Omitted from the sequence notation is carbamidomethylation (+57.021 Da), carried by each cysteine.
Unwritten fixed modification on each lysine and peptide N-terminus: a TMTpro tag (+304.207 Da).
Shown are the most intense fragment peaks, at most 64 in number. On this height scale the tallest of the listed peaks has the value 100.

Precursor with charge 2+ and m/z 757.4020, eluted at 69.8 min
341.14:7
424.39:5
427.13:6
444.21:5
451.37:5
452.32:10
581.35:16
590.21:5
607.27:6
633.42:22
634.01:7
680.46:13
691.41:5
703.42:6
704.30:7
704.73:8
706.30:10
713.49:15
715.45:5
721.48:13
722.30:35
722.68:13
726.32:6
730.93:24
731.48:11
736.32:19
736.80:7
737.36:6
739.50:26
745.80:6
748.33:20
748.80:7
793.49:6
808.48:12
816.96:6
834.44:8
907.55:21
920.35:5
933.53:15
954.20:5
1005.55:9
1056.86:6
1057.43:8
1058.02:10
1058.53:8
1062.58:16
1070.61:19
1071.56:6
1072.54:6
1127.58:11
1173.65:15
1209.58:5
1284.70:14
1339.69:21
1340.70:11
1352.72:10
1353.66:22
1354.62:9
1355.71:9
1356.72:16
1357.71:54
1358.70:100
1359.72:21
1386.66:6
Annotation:
1339.69 → b9
907.55 → b5
748.33 → precursor-H2O++
1070.61 → b6
1062.58 → y9
581.35 → b2
933.53 → y8
680.46 → b3
808.48 → b4
1127.58 → b7
1340.70 → b9 M+1
706.30 → y6
452.32 → b1
834.44 → y7
427.13 → y4-NH3
1071.56 → b6 M+1
607.27 → y5
590.21 → y5-NH3
444.21 → y4
424.39 → a1
Proposed sequence: FEVQVYGPDR 0.99
Formula: C63[13C]7H105N15[15N]2O20
Calculated mass: 1512.7897 Da
Mass error: -0.2 ppm
Explained intensity: 28%
Bond coverage: 8 of 9
Protein: Ig-like domain repeat protein (KY5_3740, A0A291QB17)
Organism: Streptomyces formicae
Order not shown by the fragments: P8-D9

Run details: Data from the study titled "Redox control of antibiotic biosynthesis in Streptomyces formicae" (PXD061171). The sample originates from Streptomyces formicae. Sample conditions: material: whole-cell biomass; medium: SFM agar; time: 5 days growth. Proteins were proteolysed with trypsin. MS instrument: Orbitrap Eclipse | fragmentation: CID. Fragment tolerance: 0.5 m/z.